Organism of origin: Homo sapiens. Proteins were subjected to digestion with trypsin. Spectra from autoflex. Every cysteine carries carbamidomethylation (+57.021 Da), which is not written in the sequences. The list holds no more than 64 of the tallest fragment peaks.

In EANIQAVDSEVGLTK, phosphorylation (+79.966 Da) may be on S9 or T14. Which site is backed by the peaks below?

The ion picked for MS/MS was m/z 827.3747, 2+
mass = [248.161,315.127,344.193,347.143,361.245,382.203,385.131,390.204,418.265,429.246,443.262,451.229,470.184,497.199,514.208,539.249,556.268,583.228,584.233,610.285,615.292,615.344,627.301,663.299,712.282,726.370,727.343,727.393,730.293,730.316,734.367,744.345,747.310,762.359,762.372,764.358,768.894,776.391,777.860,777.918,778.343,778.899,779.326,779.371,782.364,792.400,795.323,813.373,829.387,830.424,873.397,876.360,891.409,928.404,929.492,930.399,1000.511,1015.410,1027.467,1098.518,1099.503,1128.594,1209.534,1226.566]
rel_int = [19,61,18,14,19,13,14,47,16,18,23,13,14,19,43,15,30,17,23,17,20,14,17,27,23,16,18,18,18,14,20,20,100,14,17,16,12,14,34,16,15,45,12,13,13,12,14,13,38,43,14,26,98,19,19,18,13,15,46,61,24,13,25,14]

The site is S9, and the peptide is written EANIQAVDS(ph)EVGLTK. When tested against y2 at 248.161, y3 at 361.245 and y4 at 418.265, the placement at S9 holds and the placement at T14 does not.

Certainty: good, 90%
Peak annotations: y2 = 248.161, b3 = 315.127, y3 = 361.245, y4 = 418.265, b5-NH3 = 539.249, b5 = 556.268, b6-NH3 = 610.285, b6 = 627.301, b7 = 726.370, y13^2 = 727.343, y7 = 813.373, y8-H3PO4 = 830.424, y8 = 928.404, y9-H3PO4 = 929.492, y9 = 1027.467, y10 = 1098.518, y11-H3PO4 = 1128.594, y11-NH3 = 1209.534, y11 = 1226.566